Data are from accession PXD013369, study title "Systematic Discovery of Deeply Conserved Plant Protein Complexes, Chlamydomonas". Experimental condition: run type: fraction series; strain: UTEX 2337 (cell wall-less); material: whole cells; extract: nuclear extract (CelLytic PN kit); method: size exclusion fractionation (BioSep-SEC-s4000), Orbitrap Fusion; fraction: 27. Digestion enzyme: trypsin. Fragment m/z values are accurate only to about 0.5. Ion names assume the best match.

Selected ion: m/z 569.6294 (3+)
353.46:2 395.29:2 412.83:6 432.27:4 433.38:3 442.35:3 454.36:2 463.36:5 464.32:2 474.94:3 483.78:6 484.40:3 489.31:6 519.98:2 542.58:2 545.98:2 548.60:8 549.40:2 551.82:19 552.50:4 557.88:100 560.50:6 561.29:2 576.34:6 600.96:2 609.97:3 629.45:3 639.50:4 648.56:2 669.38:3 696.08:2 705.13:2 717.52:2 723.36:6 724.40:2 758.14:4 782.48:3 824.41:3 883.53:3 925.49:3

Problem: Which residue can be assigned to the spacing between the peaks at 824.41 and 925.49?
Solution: The peaks are 101.08 apart, matching threonine (T) with residue mass 101.05.

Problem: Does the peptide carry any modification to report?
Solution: Yes. Modification entry: oxidation on M10.

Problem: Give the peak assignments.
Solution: {"489.31": "y5", "412.83": "y8++", "576.34": "y6", "723.36": "y7", "463.36": "y9++", "432.27": "y4", "609.97": "b11++", "669.38": "b6", "824.41": "y8", "442.35": "b8++", "883.53": "b8", "782.48": "b7", "925.49": "y9", "519.98": "y10++", "648.56": "y12++", "724.40": "y7 isotope"}

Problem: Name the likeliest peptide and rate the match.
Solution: QAVIQELTTM[+15.9949]SGGTVR (prob. 0.99)